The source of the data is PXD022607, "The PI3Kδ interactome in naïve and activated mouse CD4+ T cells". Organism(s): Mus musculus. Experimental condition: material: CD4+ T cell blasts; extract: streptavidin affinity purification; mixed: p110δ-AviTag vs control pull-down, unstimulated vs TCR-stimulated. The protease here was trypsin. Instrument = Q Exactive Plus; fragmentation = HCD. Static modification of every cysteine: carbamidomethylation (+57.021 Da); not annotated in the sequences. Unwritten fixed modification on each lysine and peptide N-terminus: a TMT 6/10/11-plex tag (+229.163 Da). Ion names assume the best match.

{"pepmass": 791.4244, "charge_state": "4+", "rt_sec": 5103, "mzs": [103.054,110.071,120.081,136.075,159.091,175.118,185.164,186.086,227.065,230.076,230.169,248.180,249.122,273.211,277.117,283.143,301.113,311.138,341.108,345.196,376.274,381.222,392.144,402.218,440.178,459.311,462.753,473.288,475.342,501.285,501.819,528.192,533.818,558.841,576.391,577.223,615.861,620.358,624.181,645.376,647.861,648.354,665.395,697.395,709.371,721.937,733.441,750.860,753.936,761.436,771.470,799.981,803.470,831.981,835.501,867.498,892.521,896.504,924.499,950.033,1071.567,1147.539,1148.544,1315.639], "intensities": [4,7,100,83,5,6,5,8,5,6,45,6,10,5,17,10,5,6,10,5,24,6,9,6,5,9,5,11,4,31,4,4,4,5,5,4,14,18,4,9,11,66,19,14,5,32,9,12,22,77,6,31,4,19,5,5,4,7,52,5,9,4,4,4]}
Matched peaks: 120.081 is imm F; 136.075 is imm Y; 186.086 is internal NA; 230.076 is internal DN; 230.169 is intact tag; 249.122 is internal FE-CO; 277.117 is internal FE; 283.143 is internal YF-CO; 301.113 is internal DNA; 311.138 is internal YF; 345.196 is b1; 376.274 is y1; 392.144 is internal FED; 402.218 is b2; 440.178 is internal YFE; 459.311 is y2-CH4SO; 473.288 is a3; 501.285 is b3; 501.819 is y5-CH4SO^2; 533.818 is y5^2; 615.861 is y7-CH4SO^2; 620.358 is a4; 645.376 is y4-CH4SO; 647.861 is y7^2; 648.354 is b4; 665.395 is y8-CH4SO^2; 697.395 is y8^2; 709.371 is y4; 721.937 is y9-CH4SO^2; 733.441 is a5; 753.936 is y9^2; 761.436 is b5; 771.470 is y10-CH4SO^2; 799.981 is y11-CH4SO^2; 803.470 is y10^2; 831.981 is y11^2; 835.501 is y12-CH4SO^2; 867.498 is y12^2; 896.504 is a6; 924.499 is b6; 1071.567 is b7; 1315.639 is b9
Suggested sequence: DGVFLYFEDNAGVIVNNKGEM(ox)K
Match probability: 99%
Alternative assignments: nothing close
Mods: oxidation on M21 | Molecular formula: C134[13C]12H227N30[15N]3O42S | Precursor mass error: +0.3 ppm | Backbone bonds with an ion: 17 of 21 | Species: Mus musculus | Precursor neutral mass: 3161.668 Da | Residues whose order the peaks leave open: E8-D9, G19-M21